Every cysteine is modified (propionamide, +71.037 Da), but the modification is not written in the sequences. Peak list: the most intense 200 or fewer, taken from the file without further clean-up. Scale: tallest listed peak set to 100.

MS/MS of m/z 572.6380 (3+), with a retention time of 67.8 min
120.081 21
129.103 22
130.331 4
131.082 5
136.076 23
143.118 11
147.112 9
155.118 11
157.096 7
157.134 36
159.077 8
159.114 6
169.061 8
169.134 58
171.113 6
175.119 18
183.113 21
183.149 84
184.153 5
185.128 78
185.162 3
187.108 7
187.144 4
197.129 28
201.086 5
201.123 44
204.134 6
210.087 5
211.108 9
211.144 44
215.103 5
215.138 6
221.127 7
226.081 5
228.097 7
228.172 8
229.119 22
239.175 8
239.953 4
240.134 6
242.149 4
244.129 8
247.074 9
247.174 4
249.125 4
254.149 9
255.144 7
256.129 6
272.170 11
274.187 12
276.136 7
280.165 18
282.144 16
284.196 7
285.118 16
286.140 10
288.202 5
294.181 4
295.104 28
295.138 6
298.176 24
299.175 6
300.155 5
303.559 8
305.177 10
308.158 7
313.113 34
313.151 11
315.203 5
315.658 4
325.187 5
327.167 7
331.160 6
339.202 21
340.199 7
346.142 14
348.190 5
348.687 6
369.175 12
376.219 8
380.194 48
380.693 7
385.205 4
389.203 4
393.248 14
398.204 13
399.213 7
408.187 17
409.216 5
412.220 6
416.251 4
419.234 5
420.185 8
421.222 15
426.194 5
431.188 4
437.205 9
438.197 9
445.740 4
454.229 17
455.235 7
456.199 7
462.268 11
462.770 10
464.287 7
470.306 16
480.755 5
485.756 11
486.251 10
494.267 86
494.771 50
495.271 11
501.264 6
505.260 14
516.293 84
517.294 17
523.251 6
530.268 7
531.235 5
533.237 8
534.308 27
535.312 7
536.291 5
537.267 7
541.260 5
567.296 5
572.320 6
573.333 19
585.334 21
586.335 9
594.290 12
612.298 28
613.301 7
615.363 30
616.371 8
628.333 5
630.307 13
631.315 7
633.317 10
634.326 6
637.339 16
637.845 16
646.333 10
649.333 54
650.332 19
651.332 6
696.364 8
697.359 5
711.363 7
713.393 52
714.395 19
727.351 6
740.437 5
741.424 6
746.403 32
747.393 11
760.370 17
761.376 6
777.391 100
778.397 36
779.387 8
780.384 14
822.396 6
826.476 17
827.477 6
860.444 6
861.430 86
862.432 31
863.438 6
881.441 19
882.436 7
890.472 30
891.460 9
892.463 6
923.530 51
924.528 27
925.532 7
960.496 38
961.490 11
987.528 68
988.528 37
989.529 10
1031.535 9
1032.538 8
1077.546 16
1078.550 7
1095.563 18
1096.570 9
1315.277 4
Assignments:
- 175.119: y1
- 274.187: y2
- 421.222: y3
- 534.308: y4
- 649.333: y5
- 777.391: y6
- 389.203: y6++
- 890.472: y7
- 445.740: y7++
- 987.528: y8
- 494.267: y8++
- 229.119: b2
- 300.155: b3
- 630.307: b7
- 470.306: y4-CH4SO
- 516.293: y4-H2O
- 585.334: y5-CH4SO
- 713.393: y6-CH4SO
- 760.370: y6-NH3
- 380.194: y6-H2O++
- 826.476: y7-CH4SO
- 923.530: y8-CH4SO
- 462.268: y8-CH4SO++
- 485.756: y8-NH3++
- 211.108: b2-H2O
- 282.144: b3-H2O
- 369.175: b4-H2O
- 612.298: b7-H2O
- 711.363: b8-H2O
- 201.123: a2
- 244.129: int SVG
- 254.149: int GVP
- 331.160: int SSVG
- 339.202: int PLQ
- 454.229: int PLQD
- 380.693: y6-H2O++ 13C
- 455.235: int PLQD 13C
- 462.770: y8-CH4SO++ 13C
- 494.771: y8++ 13C
- 495.271: y8++ 13C2
- 517.294: y4-H2O 13C
- 535.312: y4 13C
- 586.335: y5-CH4SO 13C
- 613.301: b7-H2O 13C
- 631.315: b7 13C
- 650.332: y5 13C
- 651.332: y5 13C2
- 714.395: y6-CH4SO 13C
- 761.376: y6-NH3 13C
- 778.397: y6 13C
- 827.477: y7-CH4SO 13C
- 924.528: y8-CH4SO 13C
- 925.532: y8-CH4SO 13C2
- 988.528: y8 13C
- 989.529: y8 13C2
Peptide call: EVASSVGVPLQDLM(+15.99)VR - 0.99
Modified residues: oxidation on M14; Molecular formula: C73H126N20O25S; Precursor mass error: -0.1 ppm; Matched intensity: 44%; Organism: Bos taurus; Measured neutral mass: 1714.892 Da
Further peaks fit a co-eluting peptide: M(+15.99)KQELEAEYLAVFK, 3+, precursor 572.29. Ions: y1 147.112, b2 276.136, y2 294.181, y3 393.248, y4 464.287, b4 533.237, y6 740.437

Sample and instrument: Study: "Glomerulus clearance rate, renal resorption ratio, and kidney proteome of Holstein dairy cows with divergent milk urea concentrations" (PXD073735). Sampled organism(s): Bos taurus. The sample: strain: German Holstein; material: kidney cortex and medulla; medium: total mixed ration, 15% crude protein. The peptides come from proteins digested with trypsin. What were the spectra measured on? Q Exactive HF.